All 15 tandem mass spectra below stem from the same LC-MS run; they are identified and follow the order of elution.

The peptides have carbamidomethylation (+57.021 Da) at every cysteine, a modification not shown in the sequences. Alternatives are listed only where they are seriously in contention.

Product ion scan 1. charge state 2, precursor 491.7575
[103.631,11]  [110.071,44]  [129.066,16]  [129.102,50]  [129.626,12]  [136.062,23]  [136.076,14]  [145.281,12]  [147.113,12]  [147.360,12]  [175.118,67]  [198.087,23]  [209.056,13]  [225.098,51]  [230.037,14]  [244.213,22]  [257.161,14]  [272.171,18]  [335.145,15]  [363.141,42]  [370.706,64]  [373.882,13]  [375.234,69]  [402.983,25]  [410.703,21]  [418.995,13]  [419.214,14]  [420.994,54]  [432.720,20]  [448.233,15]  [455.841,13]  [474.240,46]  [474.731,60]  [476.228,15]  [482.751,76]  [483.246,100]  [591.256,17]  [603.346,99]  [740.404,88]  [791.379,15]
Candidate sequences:
  QNHLDTVR (probable)
Modified residues: none | Cleavages seen: 4 of 7
Peak identities:
Imm-H	110.07
y1	175.12
b2-H2O	225.10
y2-NH3	257.16
b3-NH3	363.14
y6(2+)	370.71
y3	375.23
y7-NH3(2+)	419.21
b4-NH3	476.23
p-H2O(2+)	482.75
p-NH3(2+)	483.25
b5-NH3	591.26
y5	603.35
y6	740.40

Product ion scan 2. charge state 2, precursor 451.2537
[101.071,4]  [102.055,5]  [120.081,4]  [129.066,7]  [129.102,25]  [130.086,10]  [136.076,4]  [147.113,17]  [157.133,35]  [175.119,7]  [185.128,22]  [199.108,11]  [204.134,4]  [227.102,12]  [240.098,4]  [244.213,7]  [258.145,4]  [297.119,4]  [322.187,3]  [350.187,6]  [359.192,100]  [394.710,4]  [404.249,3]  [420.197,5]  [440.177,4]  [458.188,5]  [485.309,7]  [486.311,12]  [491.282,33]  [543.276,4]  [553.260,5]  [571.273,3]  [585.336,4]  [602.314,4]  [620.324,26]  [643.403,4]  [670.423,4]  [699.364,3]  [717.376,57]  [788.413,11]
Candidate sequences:
  IAPESGSLK (confident)
Modified residues: none | Cleavages seen: 6 of 8
Peak identities:
Imm-E	102.06
y1-H2O	129.10
y1-NH3	130.09
y1	147.11
a2	157.13
b2	185.13
int PE-CO	199.11
int PE	227.10
int GSL	258.15
y7-H2O(2+)	350.19
y7(2+)	359.19
y8(2+)	394.71
y4	404.25
int PESGS	458.19
y5	491.28
int PESGSL	571.27
y6-H2O	602.31
y6	620.32
y7-H2O	699.36
y7	717.38
y8	788.41

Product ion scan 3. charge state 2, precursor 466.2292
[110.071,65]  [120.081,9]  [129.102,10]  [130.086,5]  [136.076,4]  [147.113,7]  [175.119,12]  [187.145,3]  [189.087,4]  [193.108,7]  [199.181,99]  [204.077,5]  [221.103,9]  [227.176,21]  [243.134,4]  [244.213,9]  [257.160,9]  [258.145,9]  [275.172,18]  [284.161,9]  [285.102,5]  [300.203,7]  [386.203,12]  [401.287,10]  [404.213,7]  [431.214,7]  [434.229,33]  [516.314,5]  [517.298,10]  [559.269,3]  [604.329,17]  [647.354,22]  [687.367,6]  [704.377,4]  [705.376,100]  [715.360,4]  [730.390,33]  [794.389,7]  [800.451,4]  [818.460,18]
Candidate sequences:
  HM(ox)MDLLR (confident)
Modified residues: oxidation on M2 | Cleavages seen: 5 of 6
Peak identities:
Imm-H	110.07
y1	175.12
b2-CH4SO	221.10
b2	285.10
y3	401.29
p-CH4SO(2+)	434.23
y4	516.31
y5	647.35
y6-CH4SO	730.39
y6	794.39
Apparently also in the isolation window: IITSLEQK, charge 2, m/z 466.28; its peaks: y1 147.11, b2 227.18, y2 275.17, y3 404.21, y4 517.30, y5 604.33, y6 705.38, y7 818.46

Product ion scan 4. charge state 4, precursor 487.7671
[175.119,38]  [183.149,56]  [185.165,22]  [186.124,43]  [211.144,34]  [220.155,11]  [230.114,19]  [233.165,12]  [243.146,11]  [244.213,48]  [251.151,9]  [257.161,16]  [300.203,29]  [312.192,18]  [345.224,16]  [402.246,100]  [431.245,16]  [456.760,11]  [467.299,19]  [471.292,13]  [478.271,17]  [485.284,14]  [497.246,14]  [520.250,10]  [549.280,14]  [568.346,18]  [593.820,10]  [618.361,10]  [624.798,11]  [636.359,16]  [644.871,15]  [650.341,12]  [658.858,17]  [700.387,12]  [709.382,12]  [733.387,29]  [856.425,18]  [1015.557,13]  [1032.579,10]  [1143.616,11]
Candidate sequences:
  AGKPITPLLHGGEQM(ox)GGLR (probable)
Modified residues: oxidation on M15 | Cleavages seen: 8 of 18
Peak identities:
y1	175.12
b3	257.16
int PIT	312.19
y3	345.22
y4	402.25
b5	467.30
y5-CH4SO	485.28
y5	549.28
b6	568.35
b13(2+)	636.36
b14(2+)	700.39
y9-CH4SO	856.43

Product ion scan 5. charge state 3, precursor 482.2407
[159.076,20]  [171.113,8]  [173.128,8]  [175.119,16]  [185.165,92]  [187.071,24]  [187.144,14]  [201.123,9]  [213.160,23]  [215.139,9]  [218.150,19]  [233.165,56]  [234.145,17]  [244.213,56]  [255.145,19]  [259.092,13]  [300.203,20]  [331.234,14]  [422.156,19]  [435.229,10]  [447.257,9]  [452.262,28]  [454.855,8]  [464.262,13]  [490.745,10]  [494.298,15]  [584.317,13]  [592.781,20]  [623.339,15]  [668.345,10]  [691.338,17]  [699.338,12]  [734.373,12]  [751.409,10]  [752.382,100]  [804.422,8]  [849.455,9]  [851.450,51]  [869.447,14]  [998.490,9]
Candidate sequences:
  FIGEEGLDHGGVSK (confident)
Modified residues: none | Cleavages seen: 7 of 13
Peak identities:
a2	233.17
y2	234.15
y9(2+)	435.23
y5	447.26
y10-H2O(2+)	490.75
y6	584.32
y12(2+)	592.78
y7	699.34
y9	869.45
y10	998.49

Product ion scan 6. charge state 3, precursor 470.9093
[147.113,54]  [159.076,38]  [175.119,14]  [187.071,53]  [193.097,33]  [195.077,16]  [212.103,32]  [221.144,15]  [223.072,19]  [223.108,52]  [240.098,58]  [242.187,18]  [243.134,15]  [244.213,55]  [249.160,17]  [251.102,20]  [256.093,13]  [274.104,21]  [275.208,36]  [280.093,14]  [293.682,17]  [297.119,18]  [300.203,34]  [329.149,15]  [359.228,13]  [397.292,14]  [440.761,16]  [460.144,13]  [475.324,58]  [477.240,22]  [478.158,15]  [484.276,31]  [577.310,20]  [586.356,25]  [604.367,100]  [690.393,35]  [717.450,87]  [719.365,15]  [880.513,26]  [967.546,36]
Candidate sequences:
  EQGESYLESLKK (confident)
Modified residues: none | Cleavages seen: 8 of 11
Peak identities:
y1	147.11
int GE-CO	159.08
int GE	187.07
int SY-CO	223.11
b2-H2O	240.10
int LK	242.19
int LE	243.13
int SY	251.10
int GES-H2O	256.09
int GES	274.10
y2	275.21
y5-H2O(2+)	293.68
b3-H2O	297.12
y6(2+)	359.23
y7(2+)	440.76
y4	475.32
y8(2+)	484.28
y10(2+)	577.31
y5-H2O	586.36
y5	604.37
y6	717.45
y7	880.51
y8	967.55

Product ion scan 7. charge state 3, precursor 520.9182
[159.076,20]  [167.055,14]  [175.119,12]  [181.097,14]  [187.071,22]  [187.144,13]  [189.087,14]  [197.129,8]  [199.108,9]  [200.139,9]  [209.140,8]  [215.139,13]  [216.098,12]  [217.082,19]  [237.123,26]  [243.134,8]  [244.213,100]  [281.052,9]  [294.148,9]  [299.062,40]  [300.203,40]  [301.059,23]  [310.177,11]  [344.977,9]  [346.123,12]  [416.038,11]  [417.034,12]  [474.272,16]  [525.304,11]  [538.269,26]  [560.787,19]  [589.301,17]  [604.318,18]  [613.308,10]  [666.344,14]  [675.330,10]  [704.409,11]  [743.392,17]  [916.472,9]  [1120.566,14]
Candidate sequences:
  ADSEELLQHPFM(ox)K (probable)
Modified residues: oxidation on M12 | Cleavages seen: 5 of 12
Peak identities:
a2	159.08
b2	187.07
y2	294.15
y4-CH4SO	474.27
y4	538.27
y5	675.33
y7	916.47

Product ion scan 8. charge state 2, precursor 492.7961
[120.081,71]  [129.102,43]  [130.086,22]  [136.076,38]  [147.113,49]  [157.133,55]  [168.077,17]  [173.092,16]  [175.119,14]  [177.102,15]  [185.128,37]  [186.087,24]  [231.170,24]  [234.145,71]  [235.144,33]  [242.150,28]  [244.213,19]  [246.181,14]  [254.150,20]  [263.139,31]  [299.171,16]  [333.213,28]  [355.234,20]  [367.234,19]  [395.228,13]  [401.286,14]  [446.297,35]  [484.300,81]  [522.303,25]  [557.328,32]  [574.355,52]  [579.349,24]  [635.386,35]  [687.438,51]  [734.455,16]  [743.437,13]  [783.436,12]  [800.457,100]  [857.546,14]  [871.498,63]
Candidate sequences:
  IAGGAVDLLR (confident)
Modified residues: none | Cleavages seen: 6 of 9
Peak identities:
a2	157.13
y1	175.12
b2	185.13
b3	242.15
b4	299.17
y3	401.29
y7	743.44
y8-NH3	783.44
y8	800.46
y9	871.50
Apparently also in the isolation window: QGIIQLVSK, charge 2, m/z 493.31; its peaks: y1 147.11, b2 186.09, y2 234.15, y3 333.21, y4 446.30, y5 574.36, y6 687.44, y8 857.55

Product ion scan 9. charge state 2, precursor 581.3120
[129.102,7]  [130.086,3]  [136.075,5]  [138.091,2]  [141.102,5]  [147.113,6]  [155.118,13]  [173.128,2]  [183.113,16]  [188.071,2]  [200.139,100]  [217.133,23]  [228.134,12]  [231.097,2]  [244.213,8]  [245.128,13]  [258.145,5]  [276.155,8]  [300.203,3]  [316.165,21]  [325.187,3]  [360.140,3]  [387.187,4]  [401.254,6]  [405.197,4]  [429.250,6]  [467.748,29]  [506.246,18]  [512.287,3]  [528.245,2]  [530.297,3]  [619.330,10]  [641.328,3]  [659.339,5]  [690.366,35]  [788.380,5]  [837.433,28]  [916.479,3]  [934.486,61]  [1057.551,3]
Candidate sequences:
  NLPFAITEEK (confident)
Modified residues: none | Cleavages seen: 8 of 9
Peak identities:
y1-H2O	129.10
y1-NH3	130.09
y1	147.11
a2	200.14
int PF-CO	217.13
b2	228.13
int TE	231.10
int PF	245.13
y2-H2O	258.15
y2	276.16
int PFA	316.17
b3	325.19
int TEE	360.14
y3-H2O	387.19
y3	405.20
int LPFA	429.25
y8(2+)	467.75
y4	506.25
int PFAIT	530.30
y5	619.33
int PFAITE	659.34
y6	690.37
y7	837.43
y8-H2O	916.48
y8	934.49

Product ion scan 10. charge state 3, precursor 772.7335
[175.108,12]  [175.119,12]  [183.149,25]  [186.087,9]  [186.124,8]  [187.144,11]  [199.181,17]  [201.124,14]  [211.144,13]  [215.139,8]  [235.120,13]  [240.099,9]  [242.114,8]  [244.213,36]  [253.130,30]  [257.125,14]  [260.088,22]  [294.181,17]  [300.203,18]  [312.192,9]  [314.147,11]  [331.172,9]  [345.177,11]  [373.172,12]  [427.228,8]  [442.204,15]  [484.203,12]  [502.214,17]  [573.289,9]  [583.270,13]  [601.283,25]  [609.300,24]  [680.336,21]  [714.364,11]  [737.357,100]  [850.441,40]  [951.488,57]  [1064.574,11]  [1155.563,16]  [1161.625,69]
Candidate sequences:
  SDGLEVIGQQQPLTLGAGEFTR (confident)
Modified residues: none | Cleavages seen: 13 of 21
Peak identities:
y1	175.12
int PL-CO	183.15
int GQ	186.09
int LT-CO	187.14
int PL	211.14
int LT	215.14
int QQ	257.13
b3	260.09
int PLT-H2O	294.18
int PLT	312.19
int GQQ	314.15
a4	345.18
b4	373.17
int IGQQ	427.23
int GQQQ	442.20
b5-H2O	484.20
b5	502.21
a6	573.29
b6-H2O	583.27
b6	601.28
y5	609.30
y6	680.34
b7	714.36
y7	737.36
y8	850.44
y9	951.49
y10	1064.57
b11	1155.56
y11	1161.63

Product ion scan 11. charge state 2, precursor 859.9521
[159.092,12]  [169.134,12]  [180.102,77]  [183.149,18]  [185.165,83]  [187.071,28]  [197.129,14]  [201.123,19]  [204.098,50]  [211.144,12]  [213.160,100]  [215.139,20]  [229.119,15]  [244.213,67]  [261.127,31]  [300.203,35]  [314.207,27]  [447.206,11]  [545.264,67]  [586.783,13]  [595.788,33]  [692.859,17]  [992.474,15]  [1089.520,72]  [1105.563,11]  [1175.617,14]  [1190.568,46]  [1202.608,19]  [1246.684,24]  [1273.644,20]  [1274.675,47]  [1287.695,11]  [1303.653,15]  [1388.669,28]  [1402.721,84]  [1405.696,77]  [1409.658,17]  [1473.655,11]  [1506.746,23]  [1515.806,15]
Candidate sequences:
  VLTPSEIRDYLDIAN (probable)
Modified residues: none | Cleavages seen: 5 of 14
Peak identities:
a2	185.17
y2-NH3	187.07
int LT-H2O	197.13
int LD-CO	201.12
y2	204.10
b2	213.16
int LT	215.14
int LD	229.12
b3	314.21
b12-H2O(2+)	692.86
b11	1287.70
y12-NH3	1388.67
b12	1402.72
y12	1405.70
y13	1506.75
b13	1515.81

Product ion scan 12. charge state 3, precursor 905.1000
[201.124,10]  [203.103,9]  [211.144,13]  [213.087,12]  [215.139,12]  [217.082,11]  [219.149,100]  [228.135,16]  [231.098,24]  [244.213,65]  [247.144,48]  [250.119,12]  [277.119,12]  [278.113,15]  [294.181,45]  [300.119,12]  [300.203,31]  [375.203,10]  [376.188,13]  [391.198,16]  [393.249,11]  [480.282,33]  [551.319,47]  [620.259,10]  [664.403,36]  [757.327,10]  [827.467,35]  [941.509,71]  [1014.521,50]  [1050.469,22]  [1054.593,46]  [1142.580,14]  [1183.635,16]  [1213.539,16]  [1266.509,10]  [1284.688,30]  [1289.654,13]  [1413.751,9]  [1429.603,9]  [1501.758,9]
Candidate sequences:
  VFEEDKTSNYSETEINYIASVFK (confident)
Modified residues: none | Cleavages seen: 15 of 22
Peak identities:
int ET-CO	203.10
int ET-H2O	213.09
int SE	217.08
a2	219.15
int IN	228.14
int ET	231.10
b2	247.14
int NY-CO	250.12
int FE	277.12
int NY	278.11
y2	294.18
b3	376.19
int INY	391.20
y3	393.25
y4	480.28
y5	551.32
b5	620.26
y6	664.40
b13-NH3(2+)	757.33
y7	827.47
y8	941.51
b9	1050.47
y9	1054.59
y10	1183.64
b10	1213.54
y11	1284.69
b12	1429.60

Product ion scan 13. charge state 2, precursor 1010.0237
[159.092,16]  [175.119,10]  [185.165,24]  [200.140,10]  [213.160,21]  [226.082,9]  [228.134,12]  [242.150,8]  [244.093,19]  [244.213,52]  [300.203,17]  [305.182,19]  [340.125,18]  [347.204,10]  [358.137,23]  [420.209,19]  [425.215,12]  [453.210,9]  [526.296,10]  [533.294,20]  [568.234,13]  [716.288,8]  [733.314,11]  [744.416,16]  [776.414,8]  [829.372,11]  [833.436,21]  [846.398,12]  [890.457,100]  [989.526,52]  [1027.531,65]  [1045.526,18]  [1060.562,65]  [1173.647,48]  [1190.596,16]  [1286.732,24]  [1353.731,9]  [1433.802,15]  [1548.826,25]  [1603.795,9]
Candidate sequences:
  ENNIDFLLAVGGGSVIDGTK (confident)
Modified residues: none | Cleavages seen: 14 of 19
Peak identities:
int NI-CO	200.14
b2-H2O	226.08
int NI	228.13
b2	244.09
y3	305.18
b3-H2O	340.13
b3	358.14
y4	420.21
b4-H2O	453.21
y5	533.29
b5-H2O	568.23
b6-NH3	716.29
b6	733.31
y8	776.41
b7-NH3	829.37
y9	833.44
b7	846.40
y10	890.46
y11	989.53
y12	1060.56
y13	1173.65
y14	1286.73
y15	1433.80
y16	1548.83
Apparently also in the isolation window: VLLNCAGVFASQVSEM(ox)LYPADFHITAR, charge 3, m/z 1009.17; its peaks: y1 175.12, b2 213.16, y3 347.20, y6 744.42, y9 1027.53, y10 1190.60

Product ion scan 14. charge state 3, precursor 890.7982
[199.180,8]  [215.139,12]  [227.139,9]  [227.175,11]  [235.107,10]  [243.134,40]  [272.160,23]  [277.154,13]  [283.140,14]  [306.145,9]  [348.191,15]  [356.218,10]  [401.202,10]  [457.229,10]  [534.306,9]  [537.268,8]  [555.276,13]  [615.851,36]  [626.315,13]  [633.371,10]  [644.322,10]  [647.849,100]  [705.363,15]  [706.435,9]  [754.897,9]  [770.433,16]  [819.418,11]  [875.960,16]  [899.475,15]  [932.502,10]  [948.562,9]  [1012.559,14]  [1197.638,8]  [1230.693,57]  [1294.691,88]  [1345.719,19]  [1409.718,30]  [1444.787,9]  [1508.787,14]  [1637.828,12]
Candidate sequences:
  SALETAAYLLEVDPGQLEHVM(ox)LVR (confident)
Modified residues: oxidation on M21 | Cleavages seen: 15 of 23
Peak identities:
int LL-CO	199.18
int LE-CO	215.14
int LL	227.18
int AY	235.11
int LE	243.13
b3	272.16
int YL	277.15
int PGQ	283.14
int AAY	306.15
int AYL	348.19
int LLE	356.22
b4	401.20
int LEVD	457.23
y4	534.31
b6-H2O	555.28
y11-CH4SO(2+)	615.85
b7-H2O	626.32
y5	633.37
b7	644.32
y11(2+)	647.85
y12(2+)	705.36
y6-CH4SO	706.44
y13(2+)	754.90
y6	770.43
y14(2+)	819.42
y15(2+)	875.96
y7	899.48
y16(2+)	932.50
y8-CH4SO	948.56
y8	1012.56
y10	1197.64
y11-CH4SO	1230.69
y11	1294.69
y12-CH4SO	1345.72
y12	1409.72
y13-CH4SO	1444.79
y13	1508.79
y14	1637.83

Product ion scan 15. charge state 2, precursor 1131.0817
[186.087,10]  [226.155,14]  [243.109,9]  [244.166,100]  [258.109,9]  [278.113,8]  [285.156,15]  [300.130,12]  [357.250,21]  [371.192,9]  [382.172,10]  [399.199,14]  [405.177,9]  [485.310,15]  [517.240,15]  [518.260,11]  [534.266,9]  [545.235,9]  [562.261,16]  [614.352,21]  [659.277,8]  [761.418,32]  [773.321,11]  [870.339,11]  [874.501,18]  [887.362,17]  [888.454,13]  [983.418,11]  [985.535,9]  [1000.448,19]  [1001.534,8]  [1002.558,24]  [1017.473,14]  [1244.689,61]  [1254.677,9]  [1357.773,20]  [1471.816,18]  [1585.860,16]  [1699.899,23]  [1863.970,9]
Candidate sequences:
  VGQNYNNNIIEQLFEQLPK (confident)
Modified residues: none | Cleavages seen: 14 of 18
Peak identities:
int GQ	186.09
y2-H2O	226.16
int QN	243.11
y2	244.17
int EQ	258.11
int NY	278.11
b3	285.16
int GQN	300.13
y3	357.25
int IEQ	371.19
b4-NH3	382.17
b4	399.20
int FEQ	405.18
y4	485.31
int EQLF	518.26
a5	534.27
b5-NH3	545.24
b5	562.26
y5	614.35
b6-NH3	659.28
y6	761.42
b7-NH3	773.32
y7	874.50
b8-NH3	887.36
y8-NH3	985.54
b9-NH3	1000.45
y8	1002.56
b9	1017.47
y10	1244.69
y11	1357.77
y12	1471.82
y13	1585.86
y14	1699.90

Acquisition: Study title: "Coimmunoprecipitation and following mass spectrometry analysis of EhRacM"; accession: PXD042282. The sample originates from Entamoeba histolytica HM-1:IMSS. The study asks which proteins bind the Rho small GTPase EhRacM, a negative regulator of macropinocytosis in Entamoeba histolytica. HA-tagged EhRacM and an empty HA vector (mock) were expressed in trophozoites, crosslinked, and immunoprecipitated with anti-HA. Three independent co-IP pairs were analysed by shotgun proteomics. Conditions of this sample: strain: HM-1:IMSS; material: trophozoites; genotype: empty vector (pEhEx-HA mock); treatment: DSP crosslinking; medium: BIS medium; extract: anti-HA co-immunoprecipitation eluate. Enzyme: trypsin. The instrument used was Orbitrap Fusion Lumos.